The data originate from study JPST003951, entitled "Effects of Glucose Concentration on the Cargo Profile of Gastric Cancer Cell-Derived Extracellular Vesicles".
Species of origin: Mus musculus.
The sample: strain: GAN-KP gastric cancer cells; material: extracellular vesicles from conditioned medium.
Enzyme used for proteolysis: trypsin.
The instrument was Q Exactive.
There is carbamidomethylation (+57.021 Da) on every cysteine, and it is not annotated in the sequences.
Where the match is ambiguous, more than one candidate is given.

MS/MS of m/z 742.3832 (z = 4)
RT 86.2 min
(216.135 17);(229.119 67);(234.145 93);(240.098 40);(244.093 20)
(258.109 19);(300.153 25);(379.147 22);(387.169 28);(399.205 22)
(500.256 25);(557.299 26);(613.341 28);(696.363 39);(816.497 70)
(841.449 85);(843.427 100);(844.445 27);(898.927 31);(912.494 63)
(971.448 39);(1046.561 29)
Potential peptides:
- TPMGIILDALEQQEDNINKFADYISK (0.90)
Modified residues: none
Formula: C131H208N32O44S
Monoisotopic mass: 2965.4743 Da
Protein match: PRA1 family protein 3 (Arl6ip5, Q8R5J9)
Protein positions: 160-185
Species: Mus musculus
Measured neutral mass: 2965.504 Da
Labelled peaks: 216.135: y2-H2O, 229.119: internal LD, 234.145: y2, 240.098: internal EQ-H2O, 258.109: internal EQ, 387.169: b4, 399.205: internal PMGI, 500.256: b5, 613.341: b6, 696.363: y6, 841.449: b8, 843.427: y7, 912.494: b9